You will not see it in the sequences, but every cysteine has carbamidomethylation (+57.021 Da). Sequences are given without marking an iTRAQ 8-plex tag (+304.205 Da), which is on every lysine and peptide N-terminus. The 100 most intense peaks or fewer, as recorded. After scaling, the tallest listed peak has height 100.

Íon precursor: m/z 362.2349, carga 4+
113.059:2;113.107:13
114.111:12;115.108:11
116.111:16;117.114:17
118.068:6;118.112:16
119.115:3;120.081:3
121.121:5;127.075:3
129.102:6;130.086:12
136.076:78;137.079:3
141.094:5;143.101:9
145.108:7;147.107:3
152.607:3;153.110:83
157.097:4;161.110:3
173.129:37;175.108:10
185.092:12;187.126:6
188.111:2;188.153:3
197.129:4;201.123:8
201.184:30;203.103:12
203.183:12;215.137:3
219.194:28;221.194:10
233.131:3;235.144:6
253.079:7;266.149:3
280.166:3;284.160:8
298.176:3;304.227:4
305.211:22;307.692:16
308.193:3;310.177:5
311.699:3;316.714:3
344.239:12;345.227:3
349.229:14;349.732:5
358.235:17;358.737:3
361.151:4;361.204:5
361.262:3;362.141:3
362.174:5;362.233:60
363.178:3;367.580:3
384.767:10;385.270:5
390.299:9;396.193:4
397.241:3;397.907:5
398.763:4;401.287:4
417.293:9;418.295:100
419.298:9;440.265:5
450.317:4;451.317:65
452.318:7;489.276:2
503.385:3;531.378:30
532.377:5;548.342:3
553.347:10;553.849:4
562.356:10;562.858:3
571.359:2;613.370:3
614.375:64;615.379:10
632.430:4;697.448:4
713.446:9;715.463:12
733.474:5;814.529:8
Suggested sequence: LLTTVYK
Confidence in the match: confident
Could also be: nothing close
Chemical formula: C54[13C]14H116N14[15N]2O17; Share of listed intensity explained: 60%; Source protein: Fructose-bisphosphate aldolase (PTTT1_LOCUS32961, A0A8J9TRB0); Position in protein: 153-159; Taxon: Phaeodactylum tricornutum; Order taken from the database: none
Annotated peaks:
  113.107 tag reporter
  114.111 tag reporter
  115.108 tag reporter
  116.111 tag reporter
  117.114 tag reporter
  118.112 tag reporter
  119.115 tag reporter
  121.121 tag reporter
  136.076 Y immonium
  137.079 Y immonium 13C
  173.129 internal-TV-28
  175.108 internal-TT-28
  185.092 internal-TT-18
  197.129 internal-LT-18
  201.123 internal-TV
  203.103 internal-TT
  215.137 internal-LT
  305.211 whole tag
  307.692 y_2^2
  308.193 y_2^2 13C
  362.233 prec^4
  390.299 a_1
  418.295 b_1
  419.298 b_1 13C
  451.317 y_1
  452.318 y_1 13C
  503.385 a_2
  531.378 b_2
  532.377 b_2 13C
  614.375 y_2
  615.379 y_2 13C
  632.430 b_3
  713.446 y_3
  715.463 b_4-18
  733.474 b_4
  814.529 b_5-18

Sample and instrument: Sample species: Phaeodactylum tricornutum. Sample details: material: cells. Protein digestion was performed with trypsin. Acquired on LTQ Orbitrap Velos.